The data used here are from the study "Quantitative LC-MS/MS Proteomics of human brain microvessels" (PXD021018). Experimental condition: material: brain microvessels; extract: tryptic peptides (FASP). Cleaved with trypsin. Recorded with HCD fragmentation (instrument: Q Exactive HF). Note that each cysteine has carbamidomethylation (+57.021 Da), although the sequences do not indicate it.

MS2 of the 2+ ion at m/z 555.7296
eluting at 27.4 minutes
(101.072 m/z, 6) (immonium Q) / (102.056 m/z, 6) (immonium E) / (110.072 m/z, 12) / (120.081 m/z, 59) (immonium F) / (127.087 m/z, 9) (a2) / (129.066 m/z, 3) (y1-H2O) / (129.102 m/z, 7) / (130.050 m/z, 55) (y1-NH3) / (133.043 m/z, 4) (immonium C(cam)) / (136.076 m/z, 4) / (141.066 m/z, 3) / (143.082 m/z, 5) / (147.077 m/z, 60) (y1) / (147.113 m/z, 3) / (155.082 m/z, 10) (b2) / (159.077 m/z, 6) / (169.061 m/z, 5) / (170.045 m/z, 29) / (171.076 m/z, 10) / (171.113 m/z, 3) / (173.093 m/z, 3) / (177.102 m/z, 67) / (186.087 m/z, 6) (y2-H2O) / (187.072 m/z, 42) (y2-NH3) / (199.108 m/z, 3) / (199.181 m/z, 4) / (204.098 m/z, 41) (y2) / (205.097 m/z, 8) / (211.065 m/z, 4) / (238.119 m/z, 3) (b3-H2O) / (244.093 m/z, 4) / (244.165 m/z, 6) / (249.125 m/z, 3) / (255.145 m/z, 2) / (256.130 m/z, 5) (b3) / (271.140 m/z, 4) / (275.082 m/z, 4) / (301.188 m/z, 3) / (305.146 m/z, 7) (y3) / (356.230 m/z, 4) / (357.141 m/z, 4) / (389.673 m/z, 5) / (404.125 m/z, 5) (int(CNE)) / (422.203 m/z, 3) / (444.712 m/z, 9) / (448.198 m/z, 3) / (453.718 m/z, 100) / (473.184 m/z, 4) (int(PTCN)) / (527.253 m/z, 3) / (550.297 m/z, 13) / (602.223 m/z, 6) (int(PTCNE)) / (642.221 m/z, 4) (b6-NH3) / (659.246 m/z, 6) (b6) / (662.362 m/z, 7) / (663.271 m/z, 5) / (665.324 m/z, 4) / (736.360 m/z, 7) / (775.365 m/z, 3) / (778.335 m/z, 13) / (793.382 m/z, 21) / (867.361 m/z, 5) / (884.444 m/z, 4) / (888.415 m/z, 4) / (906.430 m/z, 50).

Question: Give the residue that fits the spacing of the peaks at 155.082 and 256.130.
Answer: Subtraction gives 101.048, which matches the residue mass of threonine (T) (101.048).

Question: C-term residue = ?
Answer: Glutamine, i.e. Q.

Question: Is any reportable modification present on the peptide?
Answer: No.

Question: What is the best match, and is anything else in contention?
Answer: GPTCNEFTGQ
Assignment confidence: 0.99